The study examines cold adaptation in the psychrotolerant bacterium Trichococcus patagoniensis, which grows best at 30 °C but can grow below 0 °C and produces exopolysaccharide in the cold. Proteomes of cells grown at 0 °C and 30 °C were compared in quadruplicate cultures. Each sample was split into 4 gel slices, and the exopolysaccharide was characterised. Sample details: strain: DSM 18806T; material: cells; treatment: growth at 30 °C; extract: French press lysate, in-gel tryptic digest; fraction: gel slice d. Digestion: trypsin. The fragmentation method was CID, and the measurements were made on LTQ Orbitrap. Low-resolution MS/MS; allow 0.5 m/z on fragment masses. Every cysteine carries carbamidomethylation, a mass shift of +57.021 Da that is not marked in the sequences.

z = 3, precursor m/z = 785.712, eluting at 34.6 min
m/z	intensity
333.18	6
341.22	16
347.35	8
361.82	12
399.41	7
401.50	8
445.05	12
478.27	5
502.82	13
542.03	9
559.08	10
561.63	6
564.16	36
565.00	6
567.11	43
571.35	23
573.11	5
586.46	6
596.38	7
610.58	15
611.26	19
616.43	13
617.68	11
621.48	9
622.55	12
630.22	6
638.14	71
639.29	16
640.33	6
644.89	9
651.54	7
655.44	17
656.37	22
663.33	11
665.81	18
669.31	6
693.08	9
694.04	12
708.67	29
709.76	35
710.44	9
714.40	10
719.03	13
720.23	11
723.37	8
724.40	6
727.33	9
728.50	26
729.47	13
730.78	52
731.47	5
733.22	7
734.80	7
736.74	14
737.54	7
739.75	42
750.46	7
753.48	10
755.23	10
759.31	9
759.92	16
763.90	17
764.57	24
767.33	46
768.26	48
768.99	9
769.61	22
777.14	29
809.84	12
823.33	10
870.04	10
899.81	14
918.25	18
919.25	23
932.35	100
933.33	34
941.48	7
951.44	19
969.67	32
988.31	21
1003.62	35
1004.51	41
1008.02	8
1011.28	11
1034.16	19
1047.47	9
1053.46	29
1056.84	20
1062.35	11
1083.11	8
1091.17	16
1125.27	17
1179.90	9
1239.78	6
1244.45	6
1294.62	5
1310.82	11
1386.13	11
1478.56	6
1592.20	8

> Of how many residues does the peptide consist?
Length: 20 residues.

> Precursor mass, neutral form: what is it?
It comes to 2354.114 Da, via (m/z − 1.00728) × 3.

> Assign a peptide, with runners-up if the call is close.
1. SYEDELTVARENALAEM[+15.9949]EIR	0.99

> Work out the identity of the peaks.
y_5(2+)	347.35
y_4	564.16
y_4 iso1	565.00
y_10(2+)	596.38
y_5	693.08
y_12(2+)	709.76
b_13-18(2+)	730.78
b_13(2+)	739.75
y_13-18(2+)	750.46
y_13(2+)	759.31
y_6	764.57
y_14(2+)	809.84
b_17(2+)	969.67
y_18(2+)	1053.46
y_9	1062.35
b_19(2+)	1091.17
b_13	1478.56

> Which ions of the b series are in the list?
b13, b17 and b19.